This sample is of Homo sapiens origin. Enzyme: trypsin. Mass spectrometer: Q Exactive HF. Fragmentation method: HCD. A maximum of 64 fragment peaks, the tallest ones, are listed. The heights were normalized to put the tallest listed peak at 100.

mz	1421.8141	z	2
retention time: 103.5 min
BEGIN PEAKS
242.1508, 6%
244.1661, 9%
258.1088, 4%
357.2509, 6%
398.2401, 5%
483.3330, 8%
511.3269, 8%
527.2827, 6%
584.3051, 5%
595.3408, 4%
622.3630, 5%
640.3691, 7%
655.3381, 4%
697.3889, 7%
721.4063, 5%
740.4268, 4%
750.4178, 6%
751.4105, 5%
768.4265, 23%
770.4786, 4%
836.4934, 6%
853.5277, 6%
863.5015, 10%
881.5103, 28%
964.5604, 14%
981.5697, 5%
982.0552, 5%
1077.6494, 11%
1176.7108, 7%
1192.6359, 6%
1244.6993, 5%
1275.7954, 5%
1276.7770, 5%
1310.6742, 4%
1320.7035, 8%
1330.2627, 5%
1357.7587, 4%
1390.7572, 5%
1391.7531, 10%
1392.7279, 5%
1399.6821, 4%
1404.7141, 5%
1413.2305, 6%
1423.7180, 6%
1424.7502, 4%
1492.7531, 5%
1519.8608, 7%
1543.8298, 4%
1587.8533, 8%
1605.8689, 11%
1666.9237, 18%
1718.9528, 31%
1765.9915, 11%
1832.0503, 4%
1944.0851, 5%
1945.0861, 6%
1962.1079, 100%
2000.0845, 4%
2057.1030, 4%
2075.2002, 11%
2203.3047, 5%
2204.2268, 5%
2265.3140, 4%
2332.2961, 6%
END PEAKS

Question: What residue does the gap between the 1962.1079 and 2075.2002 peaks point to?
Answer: The match is leucine or isoleucine (L/I): gap 113.0923, residue mass 113.0841.

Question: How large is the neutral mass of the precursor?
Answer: Multiplying (m/z − 1.00728) by 2 gives a neutral mass of 2841.614 Da.

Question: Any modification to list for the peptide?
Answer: Yes, list carbamidomethylation on H19.

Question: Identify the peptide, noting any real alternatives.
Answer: ALGLGVEQLPVVFEDVVLH[Carbamidomethyl]QATILPK (strong)

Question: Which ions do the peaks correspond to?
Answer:
b3 242.1508
y2 244.1661
internal-EQ 258.1088
y3 357.2509
a6 483.3330
b6 511.3269
b7-H2O 622.3630
b7 640.3691
b8-H2O 750.4178
b8-NH3 751.4105
b8 768.4265
y7 770.4786
b9-H2O 863.5015
b9 881.5103
y8 964.5604
y17²⁺ 981.5697
b11 1077.6494
b12 1176.7108
y22²⁺ 1244.6993
y11 1275.7954
y13 1519.8608
b16 1666.9237
b17 1765.9915
y17-H2O 1944.0851
y17-NH3 1945.0861
y17 1962.1079
y18 2075.2002
y20 2332.2961

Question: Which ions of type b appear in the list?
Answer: b3, b6, b7, b8, b9, b11, b12, b16 and b17.

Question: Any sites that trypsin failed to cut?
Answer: There are none.

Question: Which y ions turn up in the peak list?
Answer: y2, y3, y7, y8, y11, y13, y17, y18, y20 and y22.

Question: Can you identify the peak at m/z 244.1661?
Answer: For m/z 244.1661, the assignment is y2: the last 2 residues (PK), charge 1+.